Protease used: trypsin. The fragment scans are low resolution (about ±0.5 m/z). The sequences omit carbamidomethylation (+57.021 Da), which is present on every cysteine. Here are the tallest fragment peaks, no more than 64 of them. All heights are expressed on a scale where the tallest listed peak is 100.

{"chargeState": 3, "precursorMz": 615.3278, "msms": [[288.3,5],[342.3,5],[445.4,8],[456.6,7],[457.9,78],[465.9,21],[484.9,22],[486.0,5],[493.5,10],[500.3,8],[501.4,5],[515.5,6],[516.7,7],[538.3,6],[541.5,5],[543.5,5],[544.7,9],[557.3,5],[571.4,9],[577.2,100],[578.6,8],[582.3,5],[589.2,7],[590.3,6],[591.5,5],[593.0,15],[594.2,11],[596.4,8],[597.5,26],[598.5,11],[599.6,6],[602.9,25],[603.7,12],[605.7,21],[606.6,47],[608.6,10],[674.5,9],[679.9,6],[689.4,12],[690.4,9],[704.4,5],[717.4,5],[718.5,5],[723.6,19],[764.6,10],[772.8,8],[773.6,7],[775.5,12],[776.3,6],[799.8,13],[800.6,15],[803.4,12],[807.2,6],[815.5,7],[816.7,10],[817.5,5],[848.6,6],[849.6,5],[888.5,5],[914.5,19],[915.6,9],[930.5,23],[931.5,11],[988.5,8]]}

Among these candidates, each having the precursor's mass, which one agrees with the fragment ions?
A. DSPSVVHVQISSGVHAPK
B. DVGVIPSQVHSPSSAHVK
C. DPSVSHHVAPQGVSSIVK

Option C: DPSVSHHVAPQGVSSIVK.

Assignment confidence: 99%
Ions assigned: y3-NH3 (342.3), y9^2 (457.9), b9^2 (465.9), y10^2 (493.5), y17^3 (577.2), b11^2 (578.6), b12^2 (606.6), y13^2 (679.9), y7 (689.4), y14^2 (723.6), y16^2 (816.7), y9 (914.5), y9+i (915.6), b9 (930.5), b9+i (931.5)